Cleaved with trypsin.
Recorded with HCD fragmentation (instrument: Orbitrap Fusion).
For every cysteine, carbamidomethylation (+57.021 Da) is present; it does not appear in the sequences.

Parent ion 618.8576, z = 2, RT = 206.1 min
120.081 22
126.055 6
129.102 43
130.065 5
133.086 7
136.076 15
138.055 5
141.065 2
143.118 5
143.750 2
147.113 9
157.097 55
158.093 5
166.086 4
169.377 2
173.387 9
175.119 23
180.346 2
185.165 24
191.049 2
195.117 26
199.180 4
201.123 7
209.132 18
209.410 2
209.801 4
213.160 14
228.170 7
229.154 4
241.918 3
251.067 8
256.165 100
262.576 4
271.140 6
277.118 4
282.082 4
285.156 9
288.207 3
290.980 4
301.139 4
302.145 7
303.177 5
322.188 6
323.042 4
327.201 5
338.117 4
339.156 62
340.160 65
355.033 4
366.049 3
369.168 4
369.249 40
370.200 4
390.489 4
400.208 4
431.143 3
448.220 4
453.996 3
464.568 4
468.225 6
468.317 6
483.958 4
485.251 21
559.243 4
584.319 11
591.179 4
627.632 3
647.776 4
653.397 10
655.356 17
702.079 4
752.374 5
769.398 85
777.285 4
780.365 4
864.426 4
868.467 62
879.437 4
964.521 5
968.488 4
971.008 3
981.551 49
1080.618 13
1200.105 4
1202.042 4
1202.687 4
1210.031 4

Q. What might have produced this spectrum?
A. [Carbamyl]-LVLVNAVYFR 90%

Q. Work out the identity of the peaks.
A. 120.081 imm. F, 129.102 a1, 136.076 imm. Y, 157.097 b1, 158.093 y1-NH3, 175.119 y1, 185.165 internal VL-CO, 213.160 internal VL, 228.170 a2, 256.165 b2, 285.156 internal VNA, 322.188 y2, 327.201 internal LVN, 369.249 b3, 448.220 internal NAVY, 468.225 y3-NH3, 468.317 b4, 485.251 y3, 584.319 y4, 653.397 b6, 655.356 y5, 752.374 y6-NH3, 769.398 y6, 868.467 y7, 964.521 y8-NH3, 981.551 y8, 1080.618 y9